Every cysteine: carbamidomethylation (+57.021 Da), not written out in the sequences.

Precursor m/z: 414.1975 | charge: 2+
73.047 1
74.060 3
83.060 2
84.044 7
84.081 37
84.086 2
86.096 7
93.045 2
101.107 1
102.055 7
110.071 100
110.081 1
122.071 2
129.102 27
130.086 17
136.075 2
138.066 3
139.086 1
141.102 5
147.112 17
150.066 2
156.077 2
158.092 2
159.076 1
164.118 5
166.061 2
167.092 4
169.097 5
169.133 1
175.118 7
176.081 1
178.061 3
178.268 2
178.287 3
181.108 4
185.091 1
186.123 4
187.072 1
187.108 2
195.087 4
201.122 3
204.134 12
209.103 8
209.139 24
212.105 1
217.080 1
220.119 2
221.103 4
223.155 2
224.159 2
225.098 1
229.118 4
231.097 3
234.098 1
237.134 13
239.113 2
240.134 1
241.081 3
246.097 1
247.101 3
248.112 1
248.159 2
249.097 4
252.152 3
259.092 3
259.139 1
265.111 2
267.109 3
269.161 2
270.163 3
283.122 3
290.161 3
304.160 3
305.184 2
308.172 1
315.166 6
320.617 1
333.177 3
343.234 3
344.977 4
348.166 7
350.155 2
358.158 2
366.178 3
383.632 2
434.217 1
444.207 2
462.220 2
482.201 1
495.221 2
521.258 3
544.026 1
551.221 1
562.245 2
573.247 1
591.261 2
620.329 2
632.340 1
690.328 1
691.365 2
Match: HVEEEGK
Confidence in the match: almost certain, 99%
Modified residues: none
Chemical formula: C34H54N10O14
Theoretical neutral mass: 826.3821 Da
Measured neutral mass: 826.380 Da
Order not shown by the fragments: none
Peak identities: 84.04 -> imm(E-H2O), 84.08 -> imm(K-NH3), 101.11 -> imm(K), 102.06 -> imm(E), 110.07 -> imm(H), 129.10 -> y1-H2O, 130.09 -> y1-NH3, 147.11 -> y1, 159.08 -> int(EG-CO), 186.12 -> y2-H2O, 187.07 -> int(EG), 187.11 -> y2-NH3, 201.12 -> int(VE-CO), 204.13 -> y2, 209.14 -> a2, 229.12 -> int(VE), 231.10 -> int(EE-CO), 237.13 -> b2, 241.08 -> int(EE-H2O), 248.11 -> b4^2+, 259.09 -> int(EE), 315.17 -> y3-H2O, 333.18 -> y3, 348.17 -> b3-H2O, 358.16 -> int(VEE), 366.18 -> b3, 444.21 -> y4-H2O, 462.22 -> y4, 495.22 -> b4, 573.25 -> y5-H2O, 591.26 -> y5, 690.33 -> y6

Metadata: This one is from Homo sapiens. The protein sample was treated with trypsin for digestion. Instrument: Thermo Orbitrap Fusion Lumos Tribrid; fragmentation: HCD.